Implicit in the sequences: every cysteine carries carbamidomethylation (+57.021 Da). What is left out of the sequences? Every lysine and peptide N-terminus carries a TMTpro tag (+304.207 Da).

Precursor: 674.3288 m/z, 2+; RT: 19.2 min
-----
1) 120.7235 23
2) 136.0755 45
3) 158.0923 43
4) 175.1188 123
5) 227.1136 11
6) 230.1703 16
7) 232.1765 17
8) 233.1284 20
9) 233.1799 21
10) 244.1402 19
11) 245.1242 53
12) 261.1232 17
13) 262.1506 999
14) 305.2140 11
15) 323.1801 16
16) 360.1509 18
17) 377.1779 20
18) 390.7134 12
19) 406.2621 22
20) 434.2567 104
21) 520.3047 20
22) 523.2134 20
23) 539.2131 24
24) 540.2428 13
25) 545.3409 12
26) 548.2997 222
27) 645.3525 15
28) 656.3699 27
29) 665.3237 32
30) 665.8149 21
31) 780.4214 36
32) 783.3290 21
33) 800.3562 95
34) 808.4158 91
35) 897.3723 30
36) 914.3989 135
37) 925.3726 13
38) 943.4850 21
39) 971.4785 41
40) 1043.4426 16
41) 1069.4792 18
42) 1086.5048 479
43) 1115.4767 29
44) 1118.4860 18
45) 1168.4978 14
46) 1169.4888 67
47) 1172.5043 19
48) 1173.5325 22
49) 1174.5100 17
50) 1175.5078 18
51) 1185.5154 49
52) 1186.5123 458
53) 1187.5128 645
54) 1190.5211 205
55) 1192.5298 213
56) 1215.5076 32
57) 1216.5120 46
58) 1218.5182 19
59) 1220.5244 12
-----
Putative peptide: ENPYYDSR
Reliability: 0.99
Mods: only the fixed ones
Precursor error: +0.2 ppm
Backbone bonds with an ion: 7 of 7
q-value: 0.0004
Neutral mass: 1346.643 Da
Order not fixed by the main ion series: none
Identified fragments: 136.0755 -> imm Y, 158.0923 -> y1-NH3, 175.1188 -> y1, 233.1284 -> int(PY-CO), 244.1402 -> y2-H2O, 245.1242 -> y2-NH3, 261.1232 -> int(PY), 262.1506 -> y2, 305.2140 -> tag ion, 360.1509 -> y3-NH3, 377.1779 -> y3, 406.2621 -> a1, 434.2567 -> b1, 520.3047 -> a2, 523.2134 -> y4-NH3, 539.2131 -> int(PYYD), 540.2428 -> y4, 548.2997 -> b2, 645.3525 -> b3, 665.3237 -> prec-H2O++, 665.8149 -> prec-NH3++, 780.4214 -> a4, 783.3290 -> y6-NH3, 800.3562 -> y6, 808.4158 -> b4, 897.3723 -> y7-NH3, 914.3989 -> y7, 943.4850 -> a5, 971.4785 -> b5, 1069.4792 -> b6-NH3, 1086.5048 -> b6, 1173.5325 -> b7

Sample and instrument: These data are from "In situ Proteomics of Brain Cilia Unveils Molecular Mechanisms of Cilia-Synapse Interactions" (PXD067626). Sample: Mus musculus. Experimental condition: extract: streptavidin-enriched biotinylated proteins; fraction: fraction 1. Proteolysis was carried out with trypsin. The peptide ions were fragmented by HCD.